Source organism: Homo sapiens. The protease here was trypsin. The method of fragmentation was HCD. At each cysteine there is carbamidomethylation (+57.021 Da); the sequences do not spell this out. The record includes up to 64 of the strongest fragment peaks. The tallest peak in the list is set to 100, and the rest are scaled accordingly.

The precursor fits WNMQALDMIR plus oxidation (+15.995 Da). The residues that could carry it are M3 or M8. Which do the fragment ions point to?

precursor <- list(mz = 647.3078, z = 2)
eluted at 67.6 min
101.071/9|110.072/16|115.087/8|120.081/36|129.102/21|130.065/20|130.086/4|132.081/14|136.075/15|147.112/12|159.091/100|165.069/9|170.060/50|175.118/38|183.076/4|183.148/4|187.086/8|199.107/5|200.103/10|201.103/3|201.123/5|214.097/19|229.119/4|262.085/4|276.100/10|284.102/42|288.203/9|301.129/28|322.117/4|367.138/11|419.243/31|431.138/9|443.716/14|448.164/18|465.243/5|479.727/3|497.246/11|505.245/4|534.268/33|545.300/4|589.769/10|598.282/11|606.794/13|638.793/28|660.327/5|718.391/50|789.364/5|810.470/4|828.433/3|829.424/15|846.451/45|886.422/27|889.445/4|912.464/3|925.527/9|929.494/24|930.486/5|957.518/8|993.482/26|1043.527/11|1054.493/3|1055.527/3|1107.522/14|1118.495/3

The modified residue is M3: WNM[+15.9949]QALDMIR. With the modification on M3 there is a fit to y4+ at 534.268, y6+ at 718.391 and y7+ at 846.451; with it on M8 there is not.

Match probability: 0.99
What each peak is: 101.071 immonium Q; 159.091 immonium W; 175.118 y1+; 200.103 internal QA; 201.123 internal LD-CO; 229.119 internal LD; 262.085 internal NM[+15.9949]; 276.100 internal M[+15.9949]Q; 284.102 b2-NH3+; 288.203 y2+; 301.129 b2+; 419.243 y3+; 431.138 b3-NH3+; 448.164 b3+; 465.243 y8-CH4SO++; 497.246 y8++; 534.268 y4+; 638.793 parent-NH3++; 718.391 y6+; 828.433 y7-H2O+; 829.424 y7-NH3+; 846.451 y7+; 993.482 y8+; 1043.527 y9-CH4SO+; 1107.522 y9+